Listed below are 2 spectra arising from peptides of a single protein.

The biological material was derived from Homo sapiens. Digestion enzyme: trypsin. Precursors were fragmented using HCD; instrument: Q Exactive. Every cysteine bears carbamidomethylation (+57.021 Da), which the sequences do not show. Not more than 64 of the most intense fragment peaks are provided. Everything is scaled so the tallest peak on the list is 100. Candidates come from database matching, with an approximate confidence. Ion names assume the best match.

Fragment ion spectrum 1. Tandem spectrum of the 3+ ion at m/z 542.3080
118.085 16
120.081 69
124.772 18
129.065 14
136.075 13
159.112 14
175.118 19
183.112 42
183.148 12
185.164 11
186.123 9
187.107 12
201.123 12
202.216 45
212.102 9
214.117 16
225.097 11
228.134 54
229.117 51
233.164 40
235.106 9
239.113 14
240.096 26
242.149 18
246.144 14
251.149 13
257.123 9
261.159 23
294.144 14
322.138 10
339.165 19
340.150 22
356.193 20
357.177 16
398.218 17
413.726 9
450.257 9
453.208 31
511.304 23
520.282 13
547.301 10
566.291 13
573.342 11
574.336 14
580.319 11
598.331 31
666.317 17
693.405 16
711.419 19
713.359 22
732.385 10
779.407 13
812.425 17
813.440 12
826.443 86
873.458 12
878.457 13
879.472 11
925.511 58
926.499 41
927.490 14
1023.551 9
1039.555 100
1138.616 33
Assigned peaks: 118.09 (y1), 246.14 (y2), 261.16 (b2), 511.30 (b4), 598.33 (b5), 711.42 (b6), 826.44 (b7), 413.73 (b7 2+), 925.51 (b8), 1039.56 (b9), 520.28 (b9 2+), 1138.62 (b10), 228.13 (y2-H2O), 229.12 (y2-NH3), 356.19 (y3-H2O), 357.18 (y3-NH3), 580.32 (b5-H2O), 693.41 (b6-H2O), 233.16 (a2), 183.11 (int SL-H2O), 186.12 (int VN-CO), 201.12 (int SL), 214.12 (int VN), 225.10 (int HS), 242.15 (int IQ), 251.15 (int IH), 257.12 (int QQ), 398.22 (int FIH), 453.21 (int HSLD), 120.08 (immonium F)
Match: IFIHSLDVNVIQQV (prob. 99%)

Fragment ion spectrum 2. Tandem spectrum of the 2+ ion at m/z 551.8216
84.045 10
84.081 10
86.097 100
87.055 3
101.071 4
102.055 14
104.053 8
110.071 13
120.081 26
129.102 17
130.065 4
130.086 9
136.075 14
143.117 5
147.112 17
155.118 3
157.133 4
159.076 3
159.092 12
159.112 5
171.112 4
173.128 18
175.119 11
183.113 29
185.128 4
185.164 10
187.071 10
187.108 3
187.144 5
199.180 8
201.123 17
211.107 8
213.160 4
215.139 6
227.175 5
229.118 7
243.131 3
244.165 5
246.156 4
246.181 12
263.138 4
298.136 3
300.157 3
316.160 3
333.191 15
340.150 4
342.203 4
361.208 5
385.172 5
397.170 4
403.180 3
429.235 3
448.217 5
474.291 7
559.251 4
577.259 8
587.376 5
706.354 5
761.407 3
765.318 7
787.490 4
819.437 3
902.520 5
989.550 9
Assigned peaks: 147.11 (y1), 246.18 (y2), 361.21 (y3), 474.29 (y4), 587.38 (y5), 787.49 (y7), 902.52 (y8), 989.55 (y9), 201.12 (b2), 403.18 (b4), 129.10 (y1-H2O), 130.09 (y1-NH3), 183.11 (b2-H2O), 298.14 (b3-H2O), 385.17 (b4-H2O), 173.13 (a2), 199.18 (int LI-CO), 227.18 (int LI), 229.12 (int LD), 342.20 (int ILD), 429.24 (int N(deam)SLI), 84.08 (immonium K-NH3), 86.10 (immonium L/I)
Match: ISN(deam)SLILDVK (prob. 99%)

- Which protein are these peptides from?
  BPI fold-containing family A member 2 (BPIFA2, Q96DR5).

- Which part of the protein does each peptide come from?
  ISNSLILDVK (104-113), IFIHSLDVNVIQQV (222-235).

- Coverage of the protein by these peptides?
  10% coverage, from 24 of 249 residues.